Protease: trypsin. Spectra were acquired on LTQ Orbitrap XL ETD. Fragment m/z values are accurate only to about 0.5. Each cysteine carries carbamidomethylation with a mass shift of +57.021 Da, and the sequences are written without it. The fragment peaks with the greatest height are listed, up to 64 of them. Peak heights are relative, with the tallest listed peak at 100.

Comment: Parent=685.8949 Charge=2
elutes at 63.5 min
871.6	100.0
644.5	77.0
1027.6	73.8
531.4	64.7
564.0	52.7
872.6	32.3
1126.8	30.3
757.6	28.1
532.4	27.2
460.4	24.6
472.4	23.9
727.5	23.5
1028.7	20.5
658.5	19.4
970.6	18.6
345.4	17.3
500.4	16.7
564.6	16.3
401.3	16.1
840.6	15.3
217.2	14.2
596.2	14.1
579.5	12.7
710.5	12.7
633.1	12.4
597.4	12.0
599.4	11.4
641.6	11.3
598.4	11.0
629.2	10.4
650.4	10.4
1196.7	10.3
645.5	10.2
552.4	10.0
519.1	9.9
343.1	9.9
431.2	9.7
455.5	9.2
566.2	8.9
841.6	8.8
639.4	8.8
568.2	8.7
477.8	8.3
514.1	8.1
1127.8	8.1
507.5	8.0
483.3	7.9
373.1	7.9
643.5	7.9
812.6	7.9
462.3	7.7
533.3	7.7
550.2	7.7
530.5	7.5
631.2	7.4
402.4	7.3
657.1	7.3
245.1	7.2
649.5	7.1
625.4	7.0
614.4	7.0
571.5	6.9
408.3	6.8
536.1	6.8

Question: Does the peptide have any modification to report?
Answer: None.

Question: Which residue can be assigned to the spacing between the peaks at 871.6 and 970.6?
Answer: Gap of 99.0 observed, consistent with residue mass 99.1 for valine (V).

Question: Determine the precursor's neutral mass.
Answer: 1369.775 Da = 2 × (m/z − 1.00728).

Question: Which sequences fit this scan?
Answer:
  MLVGVNILADAVR (99%)

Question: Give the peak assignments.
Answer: 217.2 (a2) | 245.1 (b2) | 345.4 (y3) | 401.3 (b4) | 460.4 (y4) | 472.4 (a5) | 483.3 (b5-NH3) | 500.4 (b5) | 531.4 (y5) | 532.4 (y5 13C) | 564.0 (y11^2+) | 614.4 (b6) | 644.5 (y6) | 645.5 (y6 13C) | 710.5 (b7-NH3) | 727.5 (b7) | 757.6 (y7) | 812.6 (a8) | 840.6 (b8) | 841.6 (b8 13C) | 871.6 (y8) | 872.6 (y8 13C) | 970.6 (y9) | 1027.6 (y10) | 1028.7 (y10 13C) | 1126.8 (y11) | 1127.8 (y11 13C) | 1196.7 (b12)

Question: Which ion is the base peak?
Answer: For m/z 871.6, the assignment is y8: the last 8 residues (NILADAVR), charge 1+.

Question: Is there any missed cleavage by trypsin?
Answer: Count: 0.

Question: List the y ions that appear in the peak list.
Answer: y3, y4, y5, y6, y7, y8, y9, y10 and y11.

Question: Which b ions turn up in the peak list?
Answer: b2, b4, b5, b6, b7, b8 and b12.